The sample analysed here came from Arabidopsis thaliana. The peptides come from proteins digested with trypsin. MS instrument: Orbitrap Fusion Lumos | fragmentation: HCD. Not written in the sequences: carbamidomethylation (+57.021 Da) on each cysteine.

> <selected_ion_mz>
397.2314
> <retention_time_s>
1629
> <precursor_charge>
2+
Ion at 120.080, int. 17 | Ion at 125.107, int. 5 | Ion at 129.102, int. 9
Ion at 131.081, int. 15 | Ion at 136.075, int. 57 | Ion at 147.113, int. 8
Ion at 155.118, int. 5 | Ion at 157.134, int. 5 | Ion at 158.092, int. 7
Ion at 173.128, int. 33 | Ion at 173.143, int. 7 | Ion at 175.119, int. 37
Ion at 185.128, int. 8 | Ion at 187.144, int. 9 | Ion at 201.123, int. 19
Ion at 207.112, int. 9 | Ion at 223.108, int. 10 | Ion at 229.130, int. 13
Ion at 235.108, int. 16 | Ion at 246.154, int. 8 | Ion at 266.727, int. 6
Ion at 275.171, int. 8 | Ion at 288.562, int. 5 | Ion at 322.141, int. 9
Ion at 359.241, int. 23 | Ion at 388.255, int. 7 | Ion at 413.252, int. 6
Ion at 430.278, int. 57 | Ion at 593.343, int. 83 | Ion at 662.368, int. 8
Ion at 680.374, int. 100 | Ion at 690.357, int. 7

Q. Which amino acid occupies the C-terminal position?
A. R = arginine.

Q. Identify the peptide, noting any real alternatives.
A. LSYALAR
Match probability: 99%
Could also be: n/a

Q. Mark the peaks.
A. 136.08 [imm Y]; 157.13 [internal AL-CO]; 158.09 [y1-NH3]; 173.13 [a2]; 175.12 [y1]; 185.13 [internal AL]; 201.12 [b2]; 207.11 [internal YA-CO]; 229.13 [y2-NH3]; 235.11 [internal YA]; 246.15 [y2]; 322.14 [internal SYA]; 359.24 [y3]; 413.25 [y4-NH3]; 430.28 [y4]; 593.34 [y5]; 662.37 [y6-H2O]; 680.37 [y6]

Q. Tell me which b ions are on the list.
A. b2.

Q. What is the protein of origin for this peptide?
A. DEAD-box ATP-dependent RNA helicase 53, mitochondrial (RH53, Q9LUW5), residues 365 to 371; the same sequence is also encoded elsewhere (other genes: 2).